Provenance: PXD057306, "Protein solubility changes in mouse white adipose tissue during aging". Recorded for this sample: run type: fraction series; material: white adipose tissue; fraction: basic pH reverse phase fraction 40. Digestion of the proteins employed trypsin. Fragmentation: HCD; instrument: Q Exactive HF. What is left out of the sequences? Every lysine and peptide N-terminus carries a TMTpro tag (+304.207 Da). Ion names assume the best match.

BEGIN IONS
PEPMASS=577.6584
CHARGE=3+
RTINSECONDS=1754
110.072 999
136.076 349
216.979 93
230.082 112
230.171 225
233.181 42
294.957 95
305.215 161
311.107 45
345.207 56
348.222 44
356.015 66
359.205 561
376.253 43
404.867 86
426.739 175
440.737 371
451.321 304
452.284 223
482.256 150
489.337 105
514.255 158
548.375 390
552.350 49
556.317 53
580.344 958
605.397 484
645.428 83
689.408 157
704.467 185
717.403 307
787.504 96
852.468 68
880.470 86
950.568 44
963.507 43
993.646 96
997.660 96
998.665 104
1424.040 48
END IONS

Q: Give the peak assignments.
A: 451.32 [y1 +K], 548.38 [y2 +P], 605.40 [y3 +G], 704.47 [y4 +V], 452.28 [b1 +F], 580.34 [b2 +Q], 717.40 [b3 +H], 359.21 [b3++], 880.47 [b4 +Y], 440.74 [b4++], 514.26 [b5++ +M[+15.9949]], 787.50 [y5-CH4SO], 950.57 [y6-CH4SO], 963.51 [b5-CH4SO], 552.35 [a2], 689.41 [a3], 852.47 [a4], 311.11 [internal YM[+15.9949]], 110.07 [imm. H], 136.08 [imm. Y], 305.22 [intact tag]

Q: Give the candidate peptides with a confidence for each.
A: FQHYM[+15.9949]VGPK
How sure: very strong

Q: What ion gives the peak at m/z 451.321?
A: The ion observed at m/z 451.321 is y1. It represents the last residue (K), charge 1+.